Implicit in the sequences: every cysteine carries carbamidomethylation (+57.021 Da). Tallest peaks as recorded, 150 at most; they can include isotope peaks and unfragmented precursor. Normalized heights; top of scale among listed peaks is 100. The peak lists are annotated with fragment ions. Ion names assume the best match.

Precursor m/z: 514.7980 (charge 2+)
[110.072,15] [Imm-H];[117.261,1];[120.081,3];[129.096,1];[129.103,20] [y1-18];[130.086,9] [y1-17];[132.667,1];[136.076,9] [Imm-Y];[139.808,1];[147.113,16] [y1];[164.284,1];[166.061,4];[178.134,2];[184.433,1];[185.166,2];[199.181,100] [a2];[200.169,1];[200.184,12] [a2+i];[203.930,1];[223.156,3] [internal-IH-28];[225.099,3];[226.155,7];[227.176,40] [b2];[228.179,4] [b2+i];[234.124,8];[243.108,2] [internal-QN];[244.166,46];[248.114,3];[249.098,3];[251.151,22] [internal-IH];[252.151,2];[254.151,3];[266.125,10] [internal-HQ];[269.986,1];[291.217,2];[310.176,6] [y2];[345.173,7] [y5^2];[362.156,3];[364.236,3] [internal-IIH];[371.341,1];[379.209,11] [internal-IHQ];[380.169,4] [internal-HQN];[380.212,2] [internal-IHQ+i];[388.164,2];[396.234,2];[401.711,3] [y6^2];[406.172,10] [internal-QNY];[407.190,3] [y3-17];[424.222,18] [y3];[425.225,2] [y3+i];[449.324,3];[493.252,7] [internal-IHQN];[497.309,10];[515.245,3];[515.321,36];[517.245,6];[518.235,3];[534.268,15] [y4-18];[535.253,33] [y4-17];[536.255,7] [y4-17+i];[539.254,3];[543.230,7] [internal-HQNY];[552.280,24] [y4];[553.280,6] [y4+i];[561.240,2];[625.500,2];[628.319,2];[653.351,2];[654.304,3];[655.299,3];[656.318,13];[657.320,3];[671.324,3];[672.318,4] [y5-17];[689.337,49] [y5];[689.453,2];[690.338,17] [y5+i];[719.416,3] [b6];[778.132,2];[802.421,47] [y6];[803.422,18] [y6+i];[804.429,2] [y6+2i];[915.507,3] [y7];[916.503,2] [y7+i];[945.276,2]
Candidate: IIIHQNYK (0.99)
PTMs: none | Monoisotopic mass: 1027.5815 Da | Precursor error: -0.0 ppm | Intensity explained: 73% | From protein: Plasma kallikrein (KLKB1, P03952) | Organism: Homo sapiens | Order taken from the database: none

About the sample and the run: The sample is from Homo sapiens. The fragments were produced by HCD.